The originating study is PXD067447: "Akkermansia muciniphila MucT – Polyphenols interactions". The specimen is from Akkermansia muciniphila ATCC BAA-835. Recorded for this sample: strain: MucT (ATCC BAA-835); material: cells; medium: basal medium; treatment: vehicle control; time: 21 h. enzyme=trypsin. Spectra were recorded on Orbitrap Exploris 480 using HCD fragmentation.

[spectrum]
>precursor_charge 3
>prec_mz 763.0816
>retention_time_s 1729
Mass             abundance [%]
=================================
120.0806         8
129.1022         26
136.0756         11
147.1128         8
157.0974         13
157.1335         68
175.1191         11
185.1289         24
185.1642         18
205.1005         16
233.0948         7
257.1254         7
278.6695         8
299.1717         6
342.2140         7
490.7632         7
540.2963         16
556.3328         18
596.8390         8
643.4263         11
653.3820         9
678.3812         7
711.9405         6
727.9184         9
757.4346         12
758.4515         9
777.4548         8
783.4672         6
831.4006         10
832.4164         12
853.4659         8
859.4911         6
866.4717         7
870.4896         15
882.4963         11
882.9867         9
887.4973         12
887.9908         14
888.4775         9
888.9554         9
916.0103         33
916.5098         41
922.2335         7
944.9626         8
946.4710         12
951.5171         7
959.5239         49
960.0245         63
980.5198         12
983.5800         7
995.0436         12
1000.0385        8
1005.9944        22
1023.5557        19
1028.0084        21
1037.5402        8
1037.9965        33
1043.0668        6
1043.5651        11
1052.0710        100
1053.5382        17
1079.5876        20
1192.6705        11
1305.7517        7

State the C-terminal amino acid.
K = lysine.

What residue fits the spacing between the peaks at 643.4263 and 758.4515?
Difference 115.0252, in line with aspartate (D) (residue mass 115.0269).

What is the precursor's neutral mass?
2286.223 Da, from (m/z − 1.00728) × 3.

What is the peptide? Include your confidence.
* ALGGASGGYVSGPKEVVDVLRQK - 0.90

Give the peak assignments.
129.1022: y1-H2O; 136.0756: imm(Y); 147.1128: y1; 157.1335: a2; 185.1289: b2; 299.1717: b4; 643.4263: y5; 727.9184: y13++; 758.4515: y6; 777.4548: y14++; 887.4973: y16++; 887.9908: y16++ M+1; 916.0103: y17++; 916.5098: y17++ M+1; 959.5239: y18++; 960.0245: y18++ M+1; 995.0436: y19++; 1023.5557: y20++; 1043.0668: y21-H2O++; 1043.5651: y21-H2O++ M+1; 1052.0710: y21++

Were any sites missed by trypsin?
Missed after K14 and R21; count 2.